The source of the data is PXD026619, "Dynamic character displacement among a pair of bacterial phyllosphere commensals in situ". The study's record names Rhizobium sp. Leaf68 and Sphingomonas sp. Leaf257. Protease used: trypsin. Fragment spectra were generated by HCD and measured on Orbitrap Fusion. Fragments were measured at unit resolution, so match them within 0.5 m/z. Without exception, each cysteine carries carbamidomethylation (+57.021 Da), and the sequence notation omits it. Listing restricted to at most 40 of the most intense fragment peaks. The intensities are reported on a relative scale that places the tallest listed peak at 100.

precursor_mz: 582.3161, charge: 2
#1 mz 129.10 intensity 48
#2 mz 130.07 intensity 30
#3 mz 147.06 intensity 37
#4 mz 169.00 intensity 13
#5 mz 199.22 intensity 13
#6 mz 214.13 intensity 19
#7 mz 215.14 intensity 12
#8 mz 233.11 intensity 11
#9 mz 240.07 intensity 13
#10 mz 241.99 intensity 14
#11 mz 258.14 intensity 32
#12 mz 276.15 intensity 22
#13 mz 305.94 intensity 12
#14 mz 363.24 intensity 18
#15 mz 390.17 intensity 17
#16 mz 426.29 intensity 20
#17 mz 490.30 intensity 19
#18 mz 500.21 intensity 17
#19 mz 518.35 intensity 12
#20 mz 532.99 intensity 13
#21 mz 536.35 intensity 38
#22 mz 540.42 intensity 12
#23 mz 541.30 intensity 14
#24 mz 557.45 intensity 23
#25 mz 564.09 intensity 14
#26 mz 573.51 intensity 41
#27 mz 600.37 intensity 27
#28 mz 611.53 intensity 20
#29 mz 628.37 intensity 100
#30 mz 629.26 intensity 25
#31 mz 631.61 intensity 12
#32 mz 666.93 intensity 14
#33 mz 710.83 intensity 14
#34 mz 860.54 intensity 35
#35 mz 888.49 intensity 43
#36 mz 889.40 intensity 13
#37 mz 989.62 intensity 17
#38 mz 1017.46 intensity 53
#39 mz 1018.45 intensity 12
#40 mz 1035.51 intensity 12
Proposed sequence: RMIVGAPYEK [99%]
Modified residues: none
Chemical formula: C52H86N14O14S
Theoretical neutral mass: 1162.6169 Da
Precursor mass error: +0.7 ppm
Matched intensity: 63%
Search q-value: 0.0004
Precursor neutral mass: 1162.618 Da
Order not fixed by the main ion series: R1-V4
Interpreted peaks:
- b6, 628.37
- b9, 1017.46
- a1, 129.10
- b8, 888.49
- prec-H2O²⁺, 573.51
- y4, 536.35
- y1, 147.06
- y2-H2O, 258.14
- a6, 600.37
- b6+i, 629.26
- b5, 557.45
- y2, 276.15
- b7²⁺, 363.24
- a9 or y9-H2O, 989.62
- b4, 500.21
- b8+i, 889.40
- b5-NH3, 540.42
- b9+i, 1018.45
- y4-H2O, 518.35